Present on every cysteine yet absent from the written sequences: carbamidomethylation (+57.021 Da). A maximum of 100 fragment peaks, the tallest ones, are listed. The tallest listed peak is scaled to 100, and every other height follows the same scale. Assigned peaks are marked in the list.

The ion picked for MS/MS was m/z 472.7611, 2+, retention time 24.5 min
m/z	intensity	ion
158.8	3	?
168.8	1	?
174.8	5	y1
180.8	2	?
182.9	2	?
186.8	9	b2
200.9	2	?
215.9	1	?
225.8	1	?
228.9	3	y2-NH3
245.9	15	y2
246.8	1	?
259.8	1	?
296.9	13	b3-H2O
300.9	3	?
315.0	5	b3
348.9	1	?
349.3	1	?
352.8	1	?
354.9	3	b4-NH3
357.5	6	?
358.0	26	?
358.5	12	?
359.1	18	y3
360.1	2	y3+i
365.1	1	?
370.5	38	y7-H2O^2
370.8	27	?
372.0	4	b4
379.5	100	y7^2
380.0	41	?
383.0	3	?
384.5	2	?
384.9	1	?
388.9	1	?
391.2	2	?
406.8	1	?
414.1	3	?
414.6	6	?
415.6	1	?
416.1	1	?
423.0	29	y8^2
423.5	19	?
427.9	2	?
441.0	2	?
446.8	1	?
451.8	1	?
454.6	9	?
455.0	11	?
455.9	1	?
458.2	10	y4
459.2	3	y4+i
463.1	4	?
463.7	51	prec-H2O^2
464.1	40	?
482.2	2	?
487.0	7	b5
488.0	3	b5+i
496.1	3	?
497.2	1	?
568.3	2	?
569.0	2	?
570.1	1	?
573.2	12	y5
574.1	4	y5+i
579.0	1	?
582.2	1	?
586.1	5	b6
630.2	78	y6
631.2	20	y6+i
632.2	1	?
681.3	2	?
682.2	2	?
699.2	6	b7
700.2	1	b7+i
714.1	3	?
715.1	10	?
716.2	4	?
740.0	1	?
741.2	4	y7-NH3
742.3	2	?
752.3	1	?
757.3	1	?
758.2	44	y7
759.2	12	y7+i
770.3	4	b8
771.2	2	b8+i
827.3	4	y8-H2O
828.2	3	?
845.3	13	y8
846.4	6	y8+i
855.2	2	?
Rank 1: VSQGDVLAR 99%
Modifications: none
Intensity explained: 65%
Bond coverage: 8 of 8
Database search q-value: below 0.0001
Measured neutral mass: 943.508 Da
Stretches of unproven order: none

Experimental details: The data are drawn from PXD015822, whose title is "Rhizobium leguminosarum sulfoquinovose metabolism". This one is from Rhizobium cf. leguminosarum. Sample details: material: whole cell lysate; treatment: sulfoquinovose. Protein cleavage by trypsin. Setup: LTQ Orbitrap Elite, CID. Fragment m/z values are accurate only to about 0.5.